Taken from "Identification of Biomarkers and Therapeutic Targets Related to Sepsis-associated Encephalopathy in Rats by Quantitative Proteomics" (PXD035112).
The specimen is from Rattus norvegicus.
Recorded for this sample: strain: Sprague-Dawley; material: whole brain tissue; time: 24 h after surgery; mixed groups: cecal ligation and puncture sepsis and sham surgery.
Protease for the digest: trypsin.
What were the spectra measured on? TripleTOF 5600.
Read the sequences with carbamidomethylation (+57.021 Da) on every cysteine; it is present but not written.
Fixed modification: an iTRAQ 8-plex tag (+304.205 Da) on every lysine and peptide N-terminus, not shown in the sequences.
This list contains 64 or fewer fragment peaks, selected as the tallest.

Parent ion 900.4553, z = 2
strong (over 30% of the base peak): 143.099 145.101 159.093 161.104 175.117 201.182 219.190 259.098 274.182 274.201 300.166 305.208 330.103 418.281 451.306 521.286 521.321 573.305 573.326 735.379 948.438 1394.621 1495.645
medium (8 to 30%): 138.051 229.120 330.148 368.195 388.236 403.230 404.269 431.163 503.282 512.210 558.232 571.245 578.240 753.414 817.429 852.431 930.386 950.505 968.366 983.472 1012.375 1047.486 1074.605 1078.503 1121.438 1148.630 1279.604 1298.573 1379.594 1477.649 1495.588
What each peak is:
175.117: y1
274.182: y2
305.208: cleaved tag
403.230: y3
503.282: b2-H2O
521.286: b2
573.326: y5
735.379: b4-H2O
852.431: b5
948.438: y8
983.472: b6
1047.486: y9
1279.604: y11
1298.573: b9
1394.621: y12
ID: TDMTVMEDAVEVR
Confidence: confident, 99%
Calculated mass: 1798.8748 Da
Explained intensity: 36%
Cleavages seen: 10 of 12
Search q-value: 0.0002
From protein: RCG46046 (Astn1, A6ID38)
Taxon: Rattus norvegicus
Stretches of unproven order: M3-T4, E7-D8